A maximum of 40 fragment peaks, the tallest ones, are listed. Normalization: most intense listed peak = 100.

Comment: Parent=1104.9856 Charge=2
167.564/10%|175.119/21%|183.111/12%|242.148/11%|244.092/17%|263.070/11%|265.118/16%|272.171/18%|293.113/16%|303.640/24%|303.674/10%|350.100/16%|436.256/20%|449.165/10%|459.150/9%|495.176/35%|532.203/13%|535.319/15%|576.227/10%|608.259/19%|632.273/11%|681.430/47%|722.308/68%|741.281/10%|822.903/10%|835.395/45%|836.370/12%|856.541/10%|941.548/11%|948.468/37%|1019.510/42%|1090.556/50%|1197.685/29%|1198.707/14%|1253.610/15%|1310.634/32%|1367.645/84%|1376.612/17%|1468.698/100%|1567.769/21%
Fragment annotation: 175.119 (y1 +R) | 608.259 (y4 +LC(+57.02)C(+57.02)) | 722.308 (y5 +N) | 835.395 (y6 +I) | 948.468 (y7 +L) | 1019.510 (y8 +A) | 1090.556 (y9 +A) | 1253.610 (y10 +Y) | 1310.634 (y11 +G) | 1367.645 (y12 +G) | 1468.698 (y13 +T) | 1567.769 (y14 +V) | 293.113 (b2 +YE) | 495.176 (b4 +SD) | 741.281 (b6 +M(+15.99)V) | 265.118 (a2) | 263.070 (int DM(+15.99)) | 350.100 (int SDM(+15.99))
Possible sequences:
1. YESDM(+15.99)VTGGYAALINLC(+57.02)C(+57.02)R (firm, 99%)
Chemical formula: C92H145N25O32S3
Calculated monoisotopic mass: 2207.9650 Da
Precursor error: -3.8 ppm
Bond coverage: 14 of 18
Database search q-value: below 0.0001
Taxon: Homo sapiens
Observed mass: 2207.957 Da

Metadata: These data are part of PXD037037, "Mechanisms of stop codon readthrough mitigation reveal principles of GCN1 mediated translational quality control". Species in the dataset: Caenorhabditis elegans and Homo sapiens. Enzymatic digestion was performed using trypsin. The measurements used Q Exactive HF as the mass spectrometer and HCD for fragmentation.